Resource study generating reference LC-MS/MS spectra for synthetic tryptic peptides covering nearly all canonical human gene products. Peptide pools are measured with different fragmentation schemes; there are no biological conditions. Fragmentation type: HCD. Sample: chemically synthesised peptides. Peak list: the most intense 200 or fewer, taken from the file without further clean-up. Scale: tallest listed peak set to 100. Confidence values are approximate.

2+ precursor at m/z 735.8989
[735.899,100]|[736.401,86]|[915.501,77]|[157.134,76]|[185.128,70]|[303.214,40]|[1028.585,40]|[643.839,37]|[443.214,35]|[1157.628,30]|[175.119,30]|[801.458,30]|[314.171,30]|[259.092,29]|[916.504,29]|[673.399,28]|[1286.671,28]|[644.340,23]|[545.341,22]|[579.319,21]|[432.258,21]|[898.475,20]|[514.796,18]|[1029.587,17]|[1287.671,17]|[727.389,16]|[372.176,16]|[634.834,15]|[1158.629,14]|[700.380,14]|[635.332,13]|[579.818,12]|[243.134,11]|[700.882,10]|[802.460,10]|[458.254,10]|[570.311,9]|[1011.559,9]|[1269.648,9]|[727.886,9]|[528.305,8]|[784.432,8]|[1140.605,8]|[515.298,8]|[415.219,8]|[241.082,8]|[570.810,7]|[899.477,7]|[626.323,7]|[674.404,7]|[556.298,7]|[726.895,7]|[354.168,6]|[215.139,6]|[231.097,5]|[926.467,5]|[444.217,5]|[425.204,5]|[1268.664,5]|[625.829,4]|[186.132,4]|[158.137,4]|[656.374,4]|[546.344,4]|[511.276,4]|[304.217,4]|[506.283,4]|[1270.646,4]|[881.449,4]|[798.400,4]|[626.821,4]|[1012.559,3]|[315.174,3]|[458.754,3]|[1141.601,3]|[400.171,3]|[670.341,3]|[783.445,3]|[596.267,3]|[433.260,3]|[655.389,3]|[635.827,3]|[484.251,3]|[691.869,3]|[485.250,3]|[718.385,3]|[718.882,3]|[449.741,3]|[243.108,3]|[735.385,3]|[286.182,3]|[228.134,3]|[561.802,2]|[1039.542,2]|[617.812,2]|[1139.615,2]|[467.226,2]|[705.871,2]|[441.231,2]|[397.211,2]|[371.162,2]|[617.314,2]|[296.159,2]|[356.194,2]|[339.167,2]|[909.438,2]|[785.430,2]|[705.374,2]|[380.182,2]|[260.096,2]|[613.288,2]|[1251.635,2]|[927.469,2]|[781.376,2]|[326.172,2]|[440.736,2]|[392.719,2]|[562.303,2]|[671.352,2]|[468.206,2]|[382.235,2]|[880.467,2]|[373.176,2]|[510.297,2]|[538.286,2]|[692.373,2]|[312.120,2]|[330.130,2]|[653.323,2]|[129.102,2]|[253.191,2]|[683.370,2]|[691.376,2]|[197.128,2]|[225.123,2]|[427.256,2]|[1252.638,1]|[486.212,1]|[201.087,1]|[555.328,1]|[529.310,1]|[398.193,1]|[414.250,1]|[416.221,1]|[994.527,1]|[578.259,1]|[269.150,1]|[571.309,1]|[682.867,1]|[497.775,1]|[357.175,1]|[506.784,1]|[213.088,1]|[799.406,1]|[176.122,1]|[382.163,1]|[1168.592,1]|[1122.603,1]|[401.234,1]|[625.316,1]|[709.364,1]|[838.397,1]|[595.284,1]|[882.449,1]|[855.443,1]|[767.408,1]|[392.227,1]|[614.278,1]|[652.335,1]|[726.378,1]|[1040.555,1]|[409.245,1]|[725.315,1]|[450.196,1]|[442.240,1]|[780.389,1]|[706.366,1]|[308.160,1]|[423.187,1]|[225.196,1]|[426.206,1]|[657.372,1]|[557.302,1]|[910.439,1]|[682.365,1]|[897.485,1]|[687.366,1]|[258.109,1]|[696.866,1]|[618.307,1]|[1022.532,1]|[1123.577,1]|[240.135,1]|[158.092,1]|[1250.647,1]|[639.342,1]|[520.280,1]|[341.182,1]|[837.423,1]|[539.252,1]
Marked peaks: 157.134 a2; 158.092 y1-NH3; 158.137 a2 isotope; 175.119 y1; 176.122 y1 isotope; 185.128 b2; 186.132 b2 isotope; 215.139 internal LE-CO; 225.123 internal LE-H2O; 228.134 internal LN; 231.097 internal EE-CO; 241.082 internal EE-H2O; 243.108 internal NQ; 243.134 internal LE; 259.092 internal EE; 260.096 internal EE isotope; 296.159 b3-H2O; 303.214 y2; 304.217 y2 isotope; 314.171 b3; 315.174 b3 isotope; 339.167 internal ELN-H2O; 354.168 internal LEE-H2O; 356.194 internal LNQ; 357.175 internal ELN; 372.176 internal LEE; 373.176 internal LEE isotope; 392.227 y6-H2O^2; 392.719 y6-NH3^2; 401.234 y6^2; 414.250 y3-H2O; 415.219 a4; 416.221 a4 isotope; 425.204 b4-H2O; 426.206 b4-H2O isotope; 432.258 y3; 433.260 y3 isotope; 443.214 b4; 444.217 b4 isotope; 449.741 y7-NH3^2; 458.254 y7^2; 458.754 y7^2 isotope; 484.251 internal LNQQ; 506.283 y8-NH3^2; 506.784 y8-NH3^2 isotope; 514.796 y8^2; 515.298 y8^2 isotope; 528.305 a5; 529.310 a5 isotope; 538.286 b5-H2O; 545.341 y4; 546.344 y4 isotope; 556.298 b5; 557.302 b5 isotope; 570.311 y9-H2O^2; 570.810 y9-H2O^2 isotope; 571.309 y9-H2O^2 2nd isotope; 579.319 y9^2; 579.818 y9^2 isotope; 634.834 y10-H2O^2; 635.332 y10-H2O^2 isotope; 643.839 y10^2; 644.340 y10^2 isotope; 652.335 b6-H2O; 655.389 y5-H2O; 656.374 y5-NH3; 657.372 y5-NH3 isotope; 670.341 b6; 673.399 y5; 674.404 y5 isotope; 691.376 y11-H2O^2; 691.869 y11-NH3^2; 692.373 y11-NH3^2 isotope; 700.380 y11^2; 700.882 y11^2 isotope; 726.895 precursor-H2O^2; 727.389 precursor-NH3^2; 727.886 precursor-NH3^2 isotope; 735.899 precursor^2; 736.401 precursor^2 isotope; 780.389 b7-H2O; 781.376 b7-NH3; 783.445 y6-H2O; 784.432 y6-NH3; 785.430 y6-NH3 isotope; 798.400 b7; 799.406 b7 isotope; 801.458 y6; 802.460 y6 isotope; 897.485 y7-H2O; 898.475 y7-NH3; 899.477 y7-NH3 isotope; 909.438 b8-NH3; 910.439 b8-NH3 isotope; 915.501 y7; 916.504 y7 isotope; 1011.559 y8-NH3; 1012.559 y8-NH3 isotope; 1028.585 y8; 1029.587 y8 isotope; 1039.542 b9; 1139.615 y9-H2O; 1140.605 y9-NH3; 1141.601 y9-NH3 isotope; 1157.628 y9; 1158.629 y9 isotope; 1168.592 b10; 1268.664 y10-H2O; 1269.648 y10-NH3; 1270.646 y10-NH3 isotope; 1286.671 y10; 1287.671 y10 isotope
Suggested sequence: ALEELNQQLEKR 0.99
Mods: none | Formula: C62H107N19O22 | Calculated monoisotopic mass: 1469.7838 Da | Precursor mass error: -0.4 ppm | Bond coverage: 11 of 11 | Measured neutral mass: 1469.783 Da | Residues the ladder does not order: none